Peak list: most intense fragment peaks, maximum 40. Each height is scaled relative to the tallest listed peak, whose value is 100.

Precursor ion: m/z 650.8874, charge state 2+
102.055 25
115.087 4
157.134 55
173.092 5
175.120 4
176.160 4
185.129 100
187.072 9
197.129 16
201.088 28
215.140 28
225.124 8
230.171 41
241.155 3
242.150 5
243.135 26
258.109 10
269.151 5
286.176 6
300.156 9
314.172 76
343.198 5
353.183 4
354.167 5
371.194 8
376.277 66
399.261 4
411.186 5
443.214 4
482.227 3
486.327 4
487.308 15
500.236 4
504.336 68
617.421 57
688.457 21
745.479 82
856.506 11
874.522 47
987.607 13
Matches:
* LAELEGALQK(tmt) (very high)
Modifications: a TMT 6/10/11-plex tag on K10; Mass error: +0.1 ppm; Explained intensity: 93%; Observed mass: 1299.760 Da
Explained peaks: immonium E = 102.055, a2+ = 157.134, internal-AE-CO = 173.092, b2+ = 185.129, internal-EG = 187.072, internal-AE = 201.088, internal-EL-CO = 215.140, internal-EL-H2O = 225.124, cleaved tag = 230.171, internal-LQ = 242.150, internal-EL = 243.135, internal-EGA = 258.109, a3+ = 286.176, internal-LEG = 300.156, b3+ = 314.172, internal-LEGA = 371.194, y1+ = 376.277, internal-AELE = 443.214, y2-H2O+ = 486.327, y2-NH3+ = 487.308, y2+ = 504.336, y3+ = 617.421, y4+ = 688.457, y5+ = 745.479, y6-H2O+ = 856.506, y6+ = 874.522, y7+ = 987.607

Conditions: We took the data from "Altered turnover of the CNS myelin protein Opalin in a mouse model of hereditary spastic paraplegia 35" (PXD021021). The sample under study is from Mus musculus. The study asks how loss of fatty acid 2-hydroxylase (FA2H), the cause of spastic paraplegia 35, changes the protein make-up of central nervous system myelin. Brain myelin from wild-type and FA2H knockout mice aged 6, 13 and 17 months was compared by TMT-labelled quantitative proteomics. Sample conditions: material: brain myelin; mixed conditions: wild type and FA2H knockout at 6, 13 and 17 months. Enzyme: trypsin. MS/MS acquired on LTQ Orbitrap Velos. Where isotope peaks gave a fragment's charge, it was converted to its singly charged m/z.